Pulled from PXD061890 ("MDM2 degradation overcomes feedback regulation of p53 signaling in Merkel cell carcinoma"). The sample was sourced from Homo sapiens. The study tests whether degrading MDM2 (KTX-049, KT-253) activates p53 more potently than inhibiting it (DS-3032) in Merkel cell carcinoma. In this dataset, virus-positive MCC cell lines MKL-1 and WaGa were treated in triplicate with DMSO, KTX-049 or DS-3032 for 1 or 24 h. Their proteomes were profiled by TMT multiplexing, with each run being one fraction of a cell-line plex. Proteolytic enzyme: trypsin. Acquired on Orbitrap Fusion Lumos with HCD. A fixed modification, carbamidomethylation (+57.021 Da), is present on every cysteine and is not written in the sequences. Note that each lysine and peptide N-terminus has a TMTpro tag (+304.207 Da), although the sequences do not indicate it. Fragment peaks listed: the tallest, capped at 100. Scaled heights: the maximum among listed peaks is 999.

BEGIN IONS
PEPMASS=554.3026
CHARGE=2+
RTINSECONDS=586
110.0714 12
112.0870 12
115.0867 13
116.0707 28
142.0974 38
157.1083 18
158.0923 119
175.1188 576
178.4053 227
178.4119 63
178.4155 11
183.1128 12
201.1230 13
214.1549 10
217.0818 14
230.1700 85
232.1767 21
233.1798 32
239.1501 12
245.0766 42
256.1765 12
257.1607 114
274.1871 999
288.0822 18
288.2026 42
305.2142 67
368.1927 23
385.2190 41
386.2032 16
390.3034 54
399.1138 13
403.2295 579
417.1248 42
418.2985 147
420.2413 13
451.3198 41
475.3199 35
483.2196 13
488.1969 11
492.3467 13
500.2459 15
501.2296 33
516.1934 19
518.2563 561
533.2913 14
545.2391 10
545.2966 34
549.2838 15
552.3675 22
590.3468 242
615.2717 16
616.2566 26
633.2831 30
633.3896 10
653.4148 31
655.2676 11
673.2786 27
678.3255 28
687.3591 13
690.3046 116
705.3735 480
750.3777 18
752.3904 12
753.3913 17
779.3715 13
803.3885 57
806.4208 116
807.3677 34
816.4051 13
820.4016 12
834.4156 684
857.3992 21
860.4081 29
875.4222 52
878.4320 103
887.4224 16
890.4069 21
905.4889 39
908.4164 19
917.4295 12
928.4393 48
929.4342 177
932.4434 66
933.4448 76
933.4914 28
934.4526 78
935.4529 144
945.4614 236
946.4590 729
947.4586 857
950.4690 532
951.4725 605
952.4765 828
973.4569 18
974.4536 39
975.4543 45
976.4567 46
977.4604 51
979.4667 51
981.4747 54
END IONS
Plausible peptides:
#1 LGDDEVR | secure
PTMs: only the fixed ones; Chemical formula: C40[13C]7H79N11[15N]2O17; Mass error: +1.3 ppm; Share of listed intensity explained: 47%; Cleavages seen: 6 of 6; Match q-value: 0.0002; Taxon: Homo sapiens; Precursor neutral mass: 1106.591 Da; Order taken from the database: none
Explained peaks: 112.09 [immonium R-NH3] | 157.11 [y1-H2O] | 158.09 [y1-NH3] | 175.12 [y1] | 217.08 [DE-CO internal] | 245.08 [DE internal] | 256.18 [y2-H2O] | 257.16 [y2-NH3] | 274.19 [y2] | 288.08 [GDD internal] | 305.21 [intact tag] | 385.22 [y3-H2O] | 386.20 [y3-NH3] | 390.30 [a1] | 403.23 [y3] | 417.12 [GDDE internal] | 418.30 [b1] | 475.32 [b2] | 500.25 [y4-H2O] | 501.23 [y4-NH3] | 518.26 [y4] | 545.30 [parent-H2O^2] | 590.35 [b3] | 615.27 [y5-H2O] | 616.26 [y5-NH3] | 633.28 [y5] | 673.28 [y6-NH3] | 687.36 [b4-H2O] | 690.30 [y6] | 705.37 [b4] | 806.42 [a5] | 816.41 [b5-H2O] | 834.42 [b5] | 905.49 [a6] | 933.49 [b6]
Likely interfering peptide: DEEETVTTK (3+, m/z 553.97): 451.32 [y1] | 549.28 [b2] | 552.37 [y2] | 653.41 [y3] | 678.33 [b3] | 807.37 [b4] | 908.42 [b5]